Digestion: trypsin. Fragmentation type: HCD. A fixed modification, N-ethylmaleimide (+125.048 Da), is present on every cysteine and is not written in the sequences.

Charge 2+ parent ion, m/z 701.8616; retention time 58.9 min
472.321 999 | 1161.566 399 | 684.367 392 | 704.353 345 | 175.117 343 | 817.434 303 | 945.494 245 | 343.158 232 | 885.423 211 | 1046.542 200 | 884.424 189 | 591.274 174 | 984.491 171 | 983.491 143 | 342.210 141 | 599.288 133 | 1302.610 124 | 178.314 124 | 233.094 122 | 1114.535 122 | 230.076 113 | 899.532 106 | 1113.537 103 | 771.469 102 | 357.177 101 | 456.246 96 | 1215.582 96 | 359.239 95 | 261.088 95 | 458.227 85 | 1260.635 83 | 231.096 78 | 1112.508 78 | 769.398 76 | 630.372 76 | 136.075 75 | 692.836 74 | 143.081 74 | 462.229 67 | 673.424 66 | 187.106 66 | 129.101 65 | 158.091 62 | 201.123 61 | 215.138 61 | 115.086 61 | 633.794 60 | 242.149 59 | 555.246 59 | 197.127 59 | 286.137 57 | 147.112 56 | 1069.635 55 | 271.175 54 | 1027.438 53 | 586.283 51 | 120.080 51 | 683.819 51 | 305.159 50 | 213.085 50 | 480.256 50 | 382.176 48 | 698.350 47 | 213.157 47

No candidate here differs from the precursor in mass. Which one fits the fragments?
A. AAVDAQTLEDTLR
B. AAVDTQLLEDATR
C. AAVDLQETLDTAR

AAVDTQLLEDATR, labeled B.

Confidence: 99%
Annotated peaks: 175.117 = y1 | 462.229 = y4 | 591.274 = y5 | 704.353 = y6 | 817.434 = y7 | 945.494 = y8 | 1046.542 = y9 | 1161.566 = y10 | 1260.635 = y11 | 143.081 = b2 | 242.149 = b3 | 357.177 = b4 | 458.227 = b5 | 586.283 = b6 | 158.091 = y1-NH3 | 115.086 = a2 | 286.137 = internal AVD